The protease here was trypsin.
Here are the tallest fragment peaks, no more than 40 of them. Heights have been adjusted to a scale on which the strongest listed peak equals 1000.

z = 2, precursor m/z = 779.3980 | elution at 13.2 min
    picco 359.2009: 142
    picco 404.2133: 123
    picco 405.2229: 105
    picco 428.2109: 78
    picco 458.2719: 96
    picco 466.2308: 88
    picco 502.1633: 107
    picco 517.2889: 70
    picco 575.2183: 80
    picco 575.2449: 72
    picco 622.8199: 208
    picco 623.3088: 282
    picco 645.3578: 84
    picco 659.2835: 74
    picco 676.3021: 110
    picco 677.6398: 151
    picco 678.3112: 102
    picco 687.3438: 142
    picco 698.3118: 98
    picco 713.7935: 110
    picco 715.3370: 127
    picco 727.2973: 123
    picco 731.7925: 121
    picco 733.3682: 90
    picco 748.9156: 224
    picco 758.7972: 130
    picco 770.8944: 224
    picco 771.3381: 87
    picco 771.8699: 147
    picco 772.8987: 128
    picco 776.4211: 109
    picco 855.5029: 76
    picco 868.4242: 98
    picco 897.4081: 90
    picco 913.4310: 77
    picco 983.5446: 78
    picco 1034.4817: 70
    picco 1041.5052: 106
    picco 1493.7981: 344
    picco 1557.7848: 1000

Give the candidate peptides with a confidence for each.
ALENM[Oxidation]QPLQIEQK (confidence 0.99)

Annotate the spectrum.
404.21 -> y3; 517.29 -> y4; 645.36 -> y5; 855.50 -> y7; 983.54 -> y8; 622.82 -> y10(2+); 687.34 -> y11(2+); 428.21 -> b4; 575.24 -> b5; 913.43 -> b8; 1041.51 -> b9; 770.89 -> prec-NH3(2+); 1557.78 -> prec

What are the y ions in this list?
y3, y4, y5, y7, y8, y10 and y11.

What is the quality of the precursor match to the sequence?
Calculated m/z 779.4007 implies an error of -3.5 ppm.